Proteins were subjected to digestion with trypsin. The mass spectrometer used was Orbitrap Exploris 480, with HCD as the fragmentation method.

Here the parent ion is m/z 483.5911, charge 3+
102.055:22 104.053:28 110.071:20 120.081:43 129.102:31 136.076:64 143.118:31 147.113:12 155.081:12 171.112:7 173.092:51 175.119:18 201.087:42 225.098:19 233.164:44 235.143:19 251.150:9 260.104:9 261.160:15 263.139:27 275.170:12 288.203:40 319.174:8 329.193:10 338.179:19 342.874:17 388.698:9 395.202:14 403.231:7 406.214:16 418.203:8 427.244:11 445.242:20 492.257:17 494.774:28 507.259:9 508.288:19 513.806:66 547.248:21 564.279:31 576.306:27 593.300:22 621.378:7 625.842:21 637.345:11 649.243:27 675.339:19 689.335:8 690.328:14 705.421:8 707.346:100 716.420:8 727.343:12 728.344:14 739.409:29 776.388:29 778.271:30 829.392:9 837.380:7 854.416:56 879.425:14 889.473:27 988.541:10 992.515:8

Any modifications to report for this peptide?
No modifications to list.

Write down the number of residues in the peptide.
14 residues.

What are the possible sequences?
AVSHIITYGTMGAK, confident, 99%

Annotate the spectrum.
104.053 is M immonium | 110.071 is H immonium | 129.102 is y1-H2O+ | 136.076 is Y immonium | 143.118 is a2+ | 147.113 is y1+ | 171.112 is b2+ | 260.104 is int. MGA | 275.170 is y3+ | 338.179 is int. SHI | 395.202 is b4+ | 406.214 is y4+ | 507.259 is y5+ | 508.288 is b5+ | 547.248 is y6-NH3+ | 564.279 is y6+ | 621.378 is b6+ | 727.343 is y7+
Looks chimeric with: AEVYVLTKEEGGR, charge 3, m/z 484.26; its peaks: 175.119 is y1+ | 201.087 is b2+ | 418.203 is y4+ | 675.339 is y6+ | 776.388 is y7+ | 889.473 is y8+ | 988.541 is y9+